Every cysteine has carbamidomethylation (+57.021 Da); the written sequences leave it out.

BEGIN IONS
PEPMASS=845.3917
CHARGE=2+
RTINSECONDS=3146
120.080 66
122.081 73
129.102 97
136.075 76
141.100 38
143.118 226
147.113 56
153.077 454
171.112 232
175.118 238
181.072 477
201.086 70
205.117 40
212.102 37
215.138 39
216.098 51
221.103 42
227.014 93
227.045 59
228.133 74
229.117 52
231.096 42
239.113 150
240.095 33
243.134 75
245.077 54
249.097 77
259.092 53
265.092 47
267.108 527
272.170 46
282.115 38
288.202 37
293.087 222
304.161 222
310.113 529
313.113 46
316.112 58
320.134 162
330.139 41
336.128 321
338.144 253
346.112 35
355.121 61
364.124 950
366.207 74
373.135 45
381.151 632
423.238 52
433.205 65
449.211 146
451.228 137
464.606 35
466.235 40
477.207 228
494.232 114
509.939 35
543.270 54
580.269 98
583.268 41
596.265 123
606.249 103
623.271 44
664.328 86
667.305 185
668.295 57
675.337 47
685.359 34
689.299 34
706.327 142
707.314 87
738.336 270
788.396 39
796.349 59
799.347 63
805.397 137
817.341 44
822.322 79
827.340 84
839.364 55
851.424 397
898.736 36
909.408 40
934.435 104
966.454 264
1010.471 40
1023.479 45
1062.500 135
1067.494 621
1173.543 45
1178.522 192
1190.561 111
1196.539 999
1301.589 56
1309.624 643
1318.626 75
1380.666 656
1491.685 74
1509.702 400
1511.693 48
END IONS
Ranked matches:
* [Carbamyl]-HEAIETDIAAYEER (prob. 90%)
Modified residues: carbamylation on the N-terminus; Chemical formula: C71H108N20O28; Calculated mass: 1688.7642 Da; Mass error: +2.8 ppm; Intensity explained: 54%; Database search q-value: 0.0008; Taxon: Homo sapiens; Order taken from the database: none
Ions assigned:
175.12: y1+
304.16: y2+
433.21: y3+
596.27: y4+
667.31: y5+
738.34: y6+
851.42: y7+
966.45: y8+
1067.49: y9+
1196.54: y10+
1309.62: y11+
1380.67: y12+
1509.70: y13+
181.07: b1+
310.11: b2+
381.15: b3+
494.23: b4+
623.27: b5+
839.36: b7+
1023.48: b9+
1178.52: y10-H2O+
1491.69: y13-H2O+
934.44: b8-H2O+
153.08: a1+
282.12: a2+
201.09: int(EA)
215.14: int(IE-CO)
229.12: int(DI)
231.10: int(ET)
243.13: int(IE)
259.09: int(EE)
136.08: Y immonium

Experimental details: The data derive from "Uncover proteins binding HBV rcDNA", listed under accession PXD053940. organism=Homo sapiens. Host proteins taking part in repair of hepatitis B virus relaxed circular DNA into cccDNA were sought with an in vitro repair system. Streptavidin beads carrying biotinylated HBV rcDNA, or beads without rcDNA as control, were incubated with HepG2-NTCP-K7 cell extract, and the bound proteins were identified by mass spectrometry. Recorded for this sample: strain: HepG2-NTCP-K7; material: cell extract; time: 5 min; extract: streptavidin bead pull-down, urea elution. The digesting enzyme was trypsin. Setup: Orbitrap Exploris 480, HCD.